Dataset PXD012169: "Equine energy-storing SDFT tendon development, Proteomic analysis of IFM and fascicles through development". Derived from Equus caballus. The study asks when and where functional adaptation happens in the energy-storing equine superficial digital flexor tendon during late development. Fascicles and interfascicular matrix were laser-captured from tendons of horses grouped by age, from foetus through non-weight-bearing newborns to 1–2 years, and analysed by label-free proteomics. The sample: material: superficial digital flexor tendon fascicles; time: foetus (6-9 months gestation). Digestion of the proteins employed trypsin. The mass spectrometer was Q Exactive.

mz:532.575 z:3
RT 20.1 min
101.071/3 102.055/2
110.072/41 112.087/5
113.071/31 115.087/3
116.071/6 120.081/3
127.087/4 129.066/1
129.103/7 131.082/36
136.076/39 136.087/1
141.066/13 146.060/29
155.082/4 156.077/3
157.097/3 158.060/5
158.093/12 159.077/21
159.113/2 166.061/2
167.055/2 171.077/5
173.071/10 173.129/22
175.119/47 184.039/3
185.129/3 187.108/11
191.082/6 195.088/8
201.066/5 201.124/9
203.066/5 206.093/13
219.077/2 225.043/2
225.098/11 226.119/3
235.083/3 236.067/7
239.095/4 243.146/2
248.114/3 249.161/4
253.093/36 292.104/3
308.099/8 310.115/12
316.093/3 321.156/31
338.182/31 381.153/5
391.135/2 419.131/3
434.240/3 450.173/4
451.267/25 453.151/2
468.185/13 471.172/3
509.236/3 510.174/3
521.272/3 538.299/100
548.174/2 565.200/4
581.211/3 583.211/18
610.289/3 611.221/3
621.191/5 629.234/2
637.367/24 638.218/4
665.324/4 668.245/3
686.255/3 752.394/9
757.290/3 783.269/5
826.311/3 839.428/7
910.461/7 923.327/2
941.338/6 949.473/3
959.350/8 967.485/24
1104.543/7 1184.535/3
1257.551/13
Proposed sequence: GTW(diox)DHGASDVSLYR
Reliability: 90%
Molecular formula: C68H98N20O25 | Bonds covered: 12 of 13 | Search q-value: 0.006 | Species: Equus caballus
What each peak is: [(538.299, "y4"), (175.119, "y1"), (110.072, "immonium H"), (136.076, "immonium Y"), (253.093, "internal DH"), (131.082, "a2"), (321.156, "y2-17"), (338.182, "y2"), (451.267, "y3"), (967.485, "y9"), (637.367, "y5"), (173.129, "internal SL-28"), (159.077, "b2"), (141.066, "b2-18"), (158.093, "y1-17"), (310.115, "internal DHG"), (187.108, "internal VS"), (225.098, "internal DH-28"), (201.124, "internal SL"), (752.394, "y6"), (959.350, "b9"), (195.088, "internal HG"), (1104.543, "y10"), (839.428, "y7"), (910.461, "y8"), (941.338, "b9-18"), (203.066, "internal SD"), (112.087, "immonium R-17"), (381.153, "internal DHGA"), (949.473, "y9-18"), (434.240, "y3-17"), (757.290, "b7"), (668.245, "b6-18"), (471.172, "b9-18^2"), (826.311, "b8-18"), (521.272, "y4-17"), (611.221, "b5-18"), (101.071, "internal GA-28"), (610.289, "y11^2"), (686.255, "b6"), (159.113, "internal VS-28"), (629.234, "b5"), (129.066, "internal GA")]